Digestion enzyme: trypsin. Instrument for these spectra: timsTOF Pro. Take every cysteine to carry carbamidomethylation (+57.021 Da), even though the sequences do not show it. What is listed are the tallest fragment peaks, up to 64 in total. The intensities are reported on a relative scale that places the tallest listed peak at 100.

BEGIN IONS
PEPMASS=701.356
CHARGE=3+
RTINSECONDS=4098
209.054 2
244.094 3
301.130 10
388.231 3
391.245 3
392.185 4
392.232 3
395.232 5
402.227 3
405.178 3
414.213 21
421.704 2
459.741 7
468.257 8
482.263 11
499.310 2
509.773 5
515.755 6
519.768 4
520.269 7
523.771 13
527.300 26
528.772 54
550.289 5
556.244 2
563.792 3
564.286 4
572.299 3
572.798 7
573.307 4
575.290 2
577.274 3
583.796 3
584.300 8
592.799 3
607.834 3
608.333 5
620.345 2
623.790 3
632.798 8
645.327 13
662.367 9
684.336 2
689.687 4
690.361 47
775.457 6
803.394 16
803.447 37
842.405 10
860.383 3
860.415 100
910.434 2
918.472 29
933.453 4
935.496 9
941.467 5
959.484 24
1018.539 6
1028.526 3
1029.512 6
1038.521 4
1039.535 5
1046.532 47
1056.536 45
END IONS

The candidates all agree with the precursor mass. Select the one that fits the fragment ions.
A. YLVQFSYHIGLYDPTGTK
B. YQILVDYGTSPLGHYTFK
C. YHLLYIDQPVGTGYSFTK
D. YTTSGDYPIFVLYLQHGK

C; YHLLYIDQPVGTGYSFTK. Compare the matched b and y ions: 1 for A, 1 for B, 20 for C and 0 for D.

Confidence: 99%
Fragment assignments: 860.415 y8 | 528.772 y10++ | 690.361 b5 | 1046.532 b8 | 1056.536 y10 | 803.447 b6 | 918.472 b7 | 527.300 b4 | 959.484 y9 | 414.213 b3 | 803.394 y7 | 523.771 b8++ | 645.327 y5 | 482.263 y4 | 301.130 b2 | 842.405 y8-H2O | 662.367 a5 | 459.741 b7++ | 1018.539 a8 | 775.457 a6 | 1029.512 b8-NH3 | 941.467 y9-H2O | 395.232 y3 | 519.768 y10-H2O++ | 392.185 int(YID) | 1038.521 y10-H2O | 244.094 int(DQ) | 1028.526 b8-H2O | 583.796 y11-H2O++ | 572.299 b9++ | 402.227 b6++ | 592.799 y11++ | 421.704 y8-H2O++ | 684.336 y6-H2O